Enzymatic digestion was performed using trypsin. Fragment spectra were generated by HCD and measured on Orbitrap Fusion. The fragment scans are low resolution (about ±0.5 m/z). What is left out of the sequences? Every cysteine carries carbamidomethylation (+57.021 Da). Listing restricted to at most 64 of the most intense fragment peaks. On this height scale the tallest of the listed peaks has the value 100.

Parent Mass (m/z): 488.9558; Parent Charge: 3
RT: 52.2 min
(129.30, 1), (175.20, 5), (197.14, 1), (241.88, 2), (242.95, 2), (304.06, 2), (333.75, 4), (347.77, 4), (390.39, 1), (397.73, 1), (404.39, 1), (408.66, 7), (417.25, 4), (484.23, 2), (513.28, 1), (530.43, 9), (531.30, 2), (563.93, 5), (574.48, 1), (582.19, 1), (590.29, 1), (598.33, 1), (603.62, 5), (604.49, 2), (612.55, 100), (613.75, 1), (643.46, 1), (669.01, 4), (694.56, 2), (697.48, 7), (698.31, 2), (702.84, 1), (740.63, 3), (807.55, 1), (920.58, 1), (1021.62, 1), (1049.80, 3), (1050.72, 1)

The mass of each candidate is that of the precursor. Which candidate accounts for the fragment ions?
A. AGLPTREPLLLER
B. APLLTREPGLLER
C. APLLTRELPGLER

Option A. Ion matches (b and y): 13 for A, 5 for B and 4 for C.

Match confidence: very strong
Peak identities:
- y1, 175.20
- y3, 417.25
- y4, 530.43
- y6, 740.63
- y9(2+), 563.93
- y10(2+), 612.55
- y10(3+), 408.66
- y11(2+), 669.01
- y12(2+), 697.48
- y10-18(2+), 603.62
- y4 iso1, 531.30